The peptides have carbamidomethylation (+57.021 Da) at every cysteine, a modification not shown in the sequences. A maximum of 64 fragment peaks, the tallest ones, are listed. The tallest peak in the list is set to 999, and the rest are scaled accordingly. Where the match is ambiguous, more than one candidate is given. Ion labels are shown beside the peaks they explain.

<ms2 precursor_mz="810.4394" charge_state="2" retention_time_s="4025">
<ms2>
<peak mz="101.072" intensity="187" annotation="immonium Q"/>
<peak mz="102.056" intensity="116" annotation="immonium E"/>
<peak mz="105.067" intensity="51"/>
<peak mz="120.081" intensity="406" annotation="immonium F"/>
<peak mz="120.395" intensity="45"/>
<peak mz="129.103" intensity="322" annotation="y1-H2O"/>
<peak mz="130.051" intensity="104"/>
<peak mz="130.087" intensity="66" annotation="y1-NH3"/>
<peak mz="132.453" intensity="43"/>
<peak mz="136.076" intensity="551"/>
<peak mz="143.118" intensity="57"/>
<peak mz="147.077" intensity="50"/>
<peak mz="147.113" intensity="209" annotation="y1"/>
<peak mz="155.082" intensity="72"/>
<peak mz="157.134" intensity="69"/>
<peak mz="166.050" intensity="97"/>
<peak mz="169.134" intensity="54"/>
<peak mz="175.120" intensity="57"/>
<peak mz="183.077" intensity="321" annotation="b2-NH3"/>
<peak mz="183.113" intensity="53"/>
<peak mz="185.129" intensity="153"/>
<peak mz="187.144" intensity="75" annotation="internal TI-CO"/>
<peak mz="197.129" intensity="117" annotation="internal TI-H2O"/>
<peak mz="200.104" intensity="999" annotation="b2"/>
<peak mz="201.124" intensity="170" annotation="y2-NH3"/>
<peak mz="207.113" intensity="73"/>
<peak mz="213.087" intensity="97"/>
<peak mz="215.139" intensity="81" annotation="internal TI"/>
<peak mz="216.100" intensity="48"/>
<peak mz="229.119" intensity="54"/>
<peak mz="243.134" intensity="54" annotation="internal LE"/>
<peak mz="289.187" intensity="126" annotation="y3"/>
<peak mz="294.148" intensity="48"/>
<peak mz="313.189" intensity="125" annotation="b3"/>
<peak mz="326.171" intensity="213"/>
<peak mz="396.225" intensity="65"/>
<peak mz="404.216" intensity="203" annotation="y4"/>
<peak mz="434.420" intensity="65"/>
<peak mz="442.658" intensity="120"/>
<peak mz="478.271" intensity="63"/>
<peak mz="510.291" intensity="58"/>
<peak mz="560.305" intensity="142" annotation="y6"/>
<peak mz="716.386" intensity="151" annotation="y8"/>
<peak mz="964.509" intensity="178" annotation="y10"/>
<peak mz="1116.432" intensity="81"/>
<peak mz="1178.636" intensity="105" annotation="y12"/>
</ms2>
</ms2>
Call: AQLETIFTGVGVDAAK [secure]
Modifications: none; Chemical formula: C72H118N18O24; Precursor error: +4.7 ppm; Matched intensity: 63%; Backbone bonds with an ion: 9 of 15; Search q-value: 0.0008; From protein: pyridoxal kinase (HMPREF9195_00543, A0AA87THB8); Residues: 62-77; Precursor neutral mass: 1618.864 Da; Stretches of unproven order: A1-Q2, T5-I6, F7-T8, G9-V10, G11-V12

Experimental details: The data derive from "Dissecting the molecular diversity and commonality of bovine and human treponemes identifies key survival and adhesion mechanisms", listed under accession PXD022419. Sample conditions: organism: Treponema sp. T19; material: cell pellet. Digestion enzyme: trypsin. Run on Q Exactive.